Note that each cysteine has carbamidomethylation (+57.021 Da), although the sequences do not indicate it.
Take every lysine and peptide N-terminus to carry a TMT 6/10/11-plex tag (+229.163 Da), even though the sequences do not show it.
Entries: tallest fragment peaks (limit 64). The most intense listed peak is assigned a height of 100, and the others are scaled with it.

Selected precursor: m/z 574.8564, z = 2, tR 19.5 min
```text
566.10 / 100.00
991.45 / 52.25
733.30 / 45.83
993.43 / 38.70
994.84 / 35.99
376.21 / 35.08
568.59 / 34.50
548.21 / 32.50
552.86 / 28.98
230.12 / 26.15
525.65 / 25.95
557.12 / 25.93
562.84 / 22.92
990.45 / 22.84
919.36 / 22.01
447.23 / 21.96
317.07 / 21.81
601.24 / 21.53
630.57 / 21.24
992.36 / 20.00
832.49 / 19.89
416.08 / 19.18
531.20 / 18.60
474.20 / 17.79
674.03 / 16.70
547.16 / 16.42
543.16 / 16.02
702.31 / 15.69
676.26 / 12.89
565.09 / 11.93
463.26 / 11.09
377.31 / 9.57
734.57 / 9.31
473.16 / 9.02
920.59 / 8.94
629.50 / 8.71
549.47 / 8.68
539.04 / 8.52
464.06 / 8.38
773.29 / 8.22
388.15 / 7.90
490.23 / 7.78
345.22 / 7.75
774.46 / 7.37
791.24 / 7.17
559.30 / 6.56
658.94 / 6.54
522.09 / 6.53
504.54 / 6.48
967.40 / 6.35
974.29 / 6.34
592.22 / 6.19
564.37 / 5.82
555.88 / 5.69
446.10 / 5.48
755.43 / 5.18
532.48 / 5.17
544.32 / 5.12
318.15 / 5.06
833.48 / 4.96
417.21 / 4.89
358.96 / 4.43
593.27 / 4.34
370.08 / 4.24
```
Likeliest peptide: SVGQTAK
Conf.: confident, 99%
Mods: only the fixed ones
Theoretical neutral mass: 1147.6967 Da
Precursor error: +1.4 ppm
Backbone bonds with an ion: 6 of 6
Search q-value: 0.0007
Order not fixed by the main ion series: none
Peak labels: b1 at 317.07, y1 at 376.21, y1 iso1 at 377.31, a2 at 388.15, b2 at 416.08, b2 iso1 at 417.21, y2 at 447.23, b3 at 473.16, y3-NH3 at 531.20, y3 at 548.21, precursor-H2O++ at 566.10, b4 at 601.24, y4 at 676.26, b5 at 702.31, y5 at 733.30, b6-H2O at 755.43, b6 at 773.29, y6 at 832.49, y6 iso1 at 833.48

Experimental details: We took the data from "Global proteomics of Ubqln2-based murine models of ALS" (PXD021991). The study covers Homo sapiens and Mus musculus. Enzyme used for proteolysis: trypsin. The fragments were produced by CID. The fragment scans are low resolution (about ±0.5 m/z).